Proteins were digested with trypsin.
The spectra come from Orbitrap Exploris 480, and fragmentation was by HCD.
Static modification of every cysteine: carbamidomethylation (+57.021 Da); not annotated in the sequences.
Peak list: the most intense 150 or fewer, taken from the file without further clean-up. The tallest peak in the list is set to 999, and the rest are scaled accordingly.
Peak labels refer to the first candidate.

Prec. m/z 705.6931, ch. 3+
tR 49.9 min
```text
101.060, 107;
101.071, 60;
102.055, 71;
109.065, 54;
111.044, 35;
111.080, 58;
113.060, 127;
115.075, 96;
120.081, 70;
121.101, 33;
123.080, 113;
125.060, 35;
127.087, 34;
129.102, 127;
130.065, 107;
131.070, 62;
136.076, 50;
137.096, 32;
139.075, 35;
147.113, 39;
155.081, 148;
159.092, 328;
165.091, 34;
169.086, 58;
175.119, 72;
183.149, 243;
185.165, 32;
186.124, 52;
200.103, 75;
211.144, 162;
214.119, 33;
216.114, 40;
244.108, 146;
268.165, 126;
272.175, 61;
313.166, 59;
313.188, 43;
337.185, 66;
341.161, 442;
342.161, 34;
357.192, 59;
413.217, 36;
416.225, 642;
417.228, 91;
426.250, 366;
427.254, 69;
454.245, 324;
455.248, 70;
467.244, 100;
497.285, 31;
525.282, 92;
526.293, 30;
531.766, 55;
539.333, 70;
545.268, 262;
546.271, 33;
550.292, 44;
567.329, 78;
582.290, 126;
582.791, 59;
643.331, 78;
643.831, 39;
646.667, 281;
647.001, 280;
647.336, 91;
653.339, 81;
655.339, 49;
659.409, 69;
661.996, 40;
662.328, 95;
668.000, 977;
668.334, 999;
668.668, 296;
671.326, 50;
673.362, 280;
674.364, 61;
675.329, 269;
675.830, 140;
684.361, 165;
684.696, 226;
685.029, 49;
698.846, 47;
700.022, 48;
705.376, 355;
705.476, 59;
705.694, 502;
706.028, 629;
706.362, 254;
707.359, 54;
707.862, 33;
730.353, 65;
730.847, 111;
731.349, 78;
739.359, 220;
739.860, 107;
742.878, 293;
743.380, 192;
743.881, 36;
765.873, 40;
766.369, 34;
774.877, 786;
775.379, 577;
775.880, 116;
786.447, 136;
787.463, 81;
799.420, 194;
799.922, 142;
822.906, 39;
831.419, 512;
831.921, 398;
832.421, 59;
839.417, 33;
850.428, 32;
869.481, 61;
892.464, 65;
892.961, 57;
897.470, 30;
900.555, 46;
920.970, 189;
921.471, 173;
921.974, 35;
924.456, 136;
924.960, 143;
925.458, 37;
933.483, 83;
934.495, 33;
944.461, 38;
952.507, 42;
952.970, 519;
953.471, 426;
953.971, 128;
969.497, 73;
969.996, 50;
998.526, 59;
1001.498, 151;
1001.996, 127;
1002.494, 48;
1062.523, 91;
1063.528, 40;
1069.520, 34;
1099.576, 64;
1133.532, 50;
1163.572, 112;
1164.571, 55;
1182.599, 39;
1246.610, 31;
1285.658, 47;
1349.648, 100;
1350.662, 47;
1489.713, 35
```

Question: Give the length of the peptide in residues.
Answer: Its length is 18 residues.

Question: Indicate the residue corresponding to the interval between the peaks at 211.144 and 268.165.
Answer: It works out to 57.021, which fits glycine (G) (residue mass 57.021).

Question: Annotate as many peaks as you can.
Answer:
175.119  y1
416.225  y4
545.268  y5
673.362  y6
337.185  y6++
786.447  y7
933.483  y8
467.244  y8++
1062.523  y9
531.766  y9++
1163.572  y10
582.290  y10++
1349.648  y11
675.329  y11++
739.359  y12++
774.877  y13++
831.419  y14++
924.456  y15++
952.970  y16++
1001.498  y17++
668.000  y17+++
211.144  b2
268.165  b3
454.245  b4
567.329  b5
952.507  b8
1182.599  b10
850.428  b14++
200.103  y4-NH3++
869.481  y8-CH4SO
998.526  y9-CH4SO
1099.576  y10-CH4SO
550.292  y10-CH4SO++
1285.658  y11-CH4SO
643.331  y11-CH4SO++
707.359  y12-CH4SO++
730.353  y12-H2O++
730.847  y12-NH3++
742.878  y13-CH4SO++
765.873  y13-H2O++
799.420  y14-CH4SO++
822.906  y14-NH3++
892.464  y15-CH4SO++
920.970  y16-CH4SO++
944.461  y16-NH3++
969.497  y17-CH4SO++
183.149  a2
426.250  a4
539.333  a5
684.361  precursor-CH4SO+++
700.022  precursor-NH3+++
705.694  precursor+++
127.087  int PG-CO
155.081  int PG
216.114  int GW-CO
244.108  int GW
313.188  int IAQ
341.161  int PGW
357.192  int GWI
525.282  int PGWIA
653.339  int PGWIAQ
101.071  imm Q
102.055  imm E
159.092  imm W
342.161  int PGW M+1
417.228  y4 M+1
427.254  a4 M+1
455.248  b4 M+1
546.271  y5 M+1
582.791  y10++ M+1
643.831  y11-CH4SO++ M+1
668.334  y17+++ M+1
668.668  y17+++ M+2
674.364  y6 M+1
675.830  y11++ M+1
684.696  precursor-CH4SO+++ M+1
685.029  precursor-CH4SO+++ M+2
706.028  precursor+++ M+1
706.362  precursor+++ M+2
707.862  y12-CH4SO++ M+1
731.349  y12-NH3++ M+1
739.860  y12++ M+1
743.380  y13-CH4SO++ M+1
743.881  y13-CH4SO++ M+2
766.369  y13-H2O++ M+1
775.379  y13++ M+1
775.880  y13++ M+2
799.922  y14-CH4SO++ M+1
831.921  y14++ M+1
832.421  y14++ M+2
892.961  y15-CH4SO++ M+1
921.471  y16-CH4SO++ M+1
921.974  y16-CH4SO++ M+2
924.960  y15++ M+1
925.458  y15++ M+2
934.495  y8 M+1
953.471  y16++ M+1
953.971  y16++ M+2
969.996  y17-CH4SO++ M+1
1001.996  y17++ M+1
1002.494  y17++ M+2
1063.528  y9 M+1
1164.571  y10 M+1
1350.662  y11 M+1

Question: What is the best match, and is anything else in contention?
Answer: LPGWIAQWTEM[+15.9949]IKEPGSR
ID confidence: firm, 99%